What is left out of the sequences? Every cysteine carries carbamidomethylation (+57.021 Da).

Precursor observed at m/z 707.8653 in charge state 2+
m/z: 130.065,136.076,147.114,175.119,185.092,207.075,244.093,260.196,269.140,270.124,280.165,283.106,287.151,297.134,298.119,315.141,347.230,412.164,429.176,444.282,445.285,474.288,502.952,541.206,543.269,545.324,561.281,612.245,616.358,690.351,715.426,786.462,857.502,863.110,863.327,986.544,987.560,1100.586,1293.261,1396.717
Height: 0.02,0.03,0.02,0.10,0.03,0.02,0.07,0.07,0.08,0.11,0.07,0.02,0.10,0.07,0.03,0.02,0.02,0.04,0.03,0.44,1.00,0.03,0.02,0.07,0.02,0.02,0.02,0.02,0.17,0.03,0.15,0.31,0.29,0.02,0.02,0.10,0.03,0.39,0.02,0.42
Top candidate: QWNEAAVAAWLR (0.99)
Mods: none; Calculated monoisotopic mass: 1413.7153 Da; Precursor error: +0.5 ppm; Intensity explained: 43%; Bond coverage: 9 of 11; Observed mass: 1413.716 Da
Peak labels:
175.119,y1
244.093,NE internal
287.151,a2
297.134,b2-H2O
298.119,b2-NH3
412.164,b3-NH3
474.288,y3
541.206,b4-NH3
545.324,y4
612.245,b5-NH3
616.358,y5
715.426,y6
786.462,y7
857.502,y8
986.544,y9
1100.586,y10

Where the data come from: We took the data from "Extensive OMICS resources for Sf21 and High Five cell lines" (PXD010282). Organisms in this study: Spodoptera frugiperda and Trichoplusia ni. Sample conditions: strain: High Five; material: cells; extract: tryptic peptides, high pH reversed-phase prefractionated; method: MaxQuant Andromeda peak list, HCD FTMS. The digest was prepared with trypsin. Multiply charged fragments may be listed at their singly charged m/z, since the data were charge-deconvoluted.